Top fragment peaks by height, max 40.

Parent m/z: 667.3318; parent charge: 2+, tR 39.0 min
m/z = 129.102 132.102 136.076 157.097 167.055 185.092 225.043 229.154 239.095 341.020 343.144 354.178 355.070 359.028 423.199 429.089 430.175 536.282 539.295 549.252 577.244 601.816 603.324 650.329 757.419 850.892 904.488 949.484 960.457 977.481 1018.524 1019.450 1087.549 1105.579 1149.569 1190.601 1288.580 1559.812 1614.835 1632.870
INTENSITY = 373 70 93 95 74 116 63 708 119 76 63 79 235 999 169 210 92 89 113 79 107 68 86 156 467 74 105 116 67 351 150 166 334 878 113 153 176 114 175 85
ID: SPMNFPQQGKSL (confidence 0.90)
Monoisotopic mass: 1332.6496 Da
Precursor error: -0.4 ppm
Share of listed intensity explained: 18%
Backbone bonds with an ion: 5 of 11
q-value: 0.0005
Source protein: Bromodomain adjacent to zinc finger domain protein 2A (BAZ2A, Q9UIF9)
Protein's organism: Homo sapiens
Order not fixed by the main ion series: S1-P2, P6-S11
Ion assignments: y1 +L (132.102), y7 (757.419), y8 +F (904.488), y9 +N (1018.524), y10 +M (1149.569), b2 +SP (185.092), b4 +MN (430.175), b5 +F (577.244), a2 (157.097), a5 (549.252)

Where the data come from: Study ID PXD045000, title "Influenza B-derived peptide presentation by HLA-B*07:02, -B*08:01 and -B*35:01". The sample material stems from Homo sapiens. The experiment did not involve protease digestion of the sample. Spectra were acquired on Q Exactive.